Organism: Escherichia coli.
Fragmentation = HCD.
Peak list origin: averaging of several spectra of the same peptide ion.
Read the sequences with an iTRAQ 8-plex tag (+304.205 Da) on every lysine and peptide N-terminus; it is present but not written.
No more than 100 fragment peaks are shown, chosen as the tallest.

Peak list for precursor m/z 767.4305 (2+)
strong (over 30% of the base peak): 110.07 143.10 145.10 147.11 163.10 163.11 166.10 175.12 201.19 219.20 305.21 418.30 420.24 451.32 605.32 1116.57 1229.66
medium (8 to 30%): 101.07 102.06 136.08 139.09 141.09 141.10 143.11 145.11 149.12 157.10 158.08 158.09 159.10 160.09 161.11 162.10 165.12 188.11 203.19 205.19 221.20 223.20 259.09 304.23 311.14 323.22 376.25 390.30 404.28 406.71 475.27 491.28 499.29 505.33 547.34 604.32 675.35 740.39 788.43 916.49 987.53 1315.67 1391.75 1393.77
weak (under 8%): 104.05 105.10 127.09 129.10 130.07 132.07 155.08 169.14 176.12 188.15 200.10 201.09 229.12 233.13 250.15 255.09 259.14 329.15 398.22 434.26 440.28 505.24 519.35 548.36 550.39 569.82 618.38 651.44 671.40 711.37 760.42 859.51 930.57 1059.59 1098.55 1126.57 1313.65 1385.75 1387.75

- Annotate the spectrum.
  m/z 175.12: y1+ +R
m/z 475.27: y4+ +AQT
m/z 604.32: y5+ +E
m/z 675.35: y6+ +A
m/z 788.43: y7+ +L
m/z 916.49: y8+ +Q
m/z 987.53: y9+ +A
m/z 1116.57: y10+ +E
m/z 418.30: b1+ +L
m/z 547.34: b2+ +E
m/z 618.38: b3+ +A
m/z 859.51: b5+ +QL
m/z 930.57: b6+ +A
m/z 1059.59: b7+ +E
m/z 158.09: y1-NH3+
m/z 259.14: y2-NH3+
m/z 1098.55: y10-H2O+
m/z 390.30: a1+
m/z 519.35: a2+
m/z 101.07: Imm-Q
m/z 102.06: Imm-E
m/z 305.21: whole tag

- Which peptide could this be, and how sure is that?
  LEAQLAEAQTR
Certainty: high, 99%
Lower-ranked matches: -